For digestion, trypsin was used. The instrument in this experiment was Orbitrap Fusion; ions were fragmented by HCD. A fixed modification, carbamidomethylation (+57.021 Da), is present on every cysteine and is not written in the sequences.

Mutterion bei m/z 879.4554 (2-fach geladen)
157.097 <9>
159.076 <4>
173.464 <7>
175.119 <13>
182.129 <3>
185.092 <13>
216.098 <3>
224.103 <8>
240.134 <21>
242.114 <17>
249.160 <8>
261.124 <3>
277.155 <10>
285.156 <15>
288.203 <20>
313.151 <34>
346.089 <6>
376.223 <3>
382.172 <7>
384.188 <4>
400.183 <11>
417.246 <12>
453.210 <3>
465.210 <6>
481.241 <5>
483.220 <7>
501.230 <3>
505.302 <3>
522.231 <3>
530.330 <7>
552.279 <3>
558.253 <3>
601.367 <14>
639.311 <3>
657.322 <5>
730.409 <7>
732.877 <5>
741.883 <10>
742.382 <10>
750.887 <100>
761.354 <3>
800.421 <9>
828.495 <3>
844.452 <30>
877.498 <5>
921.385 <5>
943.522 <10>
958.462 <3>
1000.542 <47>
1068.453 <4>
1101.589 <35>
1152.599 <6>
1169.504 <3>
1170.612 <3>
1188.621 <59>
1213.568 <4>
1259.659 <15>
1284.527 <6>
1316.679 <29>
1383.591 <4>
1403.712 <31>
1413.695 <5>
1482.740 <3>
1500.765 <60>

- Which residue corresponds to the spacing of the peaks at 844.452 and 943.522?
  Measured gap 99.070 versus residue mass 99.068: a match to valine (V).

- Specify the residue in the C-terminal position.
  That is arginine (R).

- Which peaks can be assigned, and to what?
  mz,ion
175.119,y1+
288.203,y2+
417.246,y3+
530.330,y4+
601.367,y5+
730.409,y6+
844.452,y7+
943.522,y8+
1000.542,y9+
1101.589,y10+
1188.621,y11+
1259.659,y12+
1316.679,y13+
1403.712,y14+
1500.765,y15+
750.887,y15++
800.421,y16++
159.076,b2+
657.322,b8+
1170.612,y11-H2O+
741.883,y15-H2O++
240.134,b3-H2O+
481.241,b6-H2O+
552.279,b7-H2O+
639.311,b8-H2O+
157.097,int(GV)
185.092,int(PS)
216.098,int(SGA)
224.103,int(PSG-H2O)
242.114,int(PSG)
313.151,int(PSGA)
400.183,int(GVNE)
501.230,int(PSGAST)
742.382,y15-H2O++ 13C

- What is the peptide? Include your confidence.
  ASVPSGASTGVNEALELR
Certainty: 0.99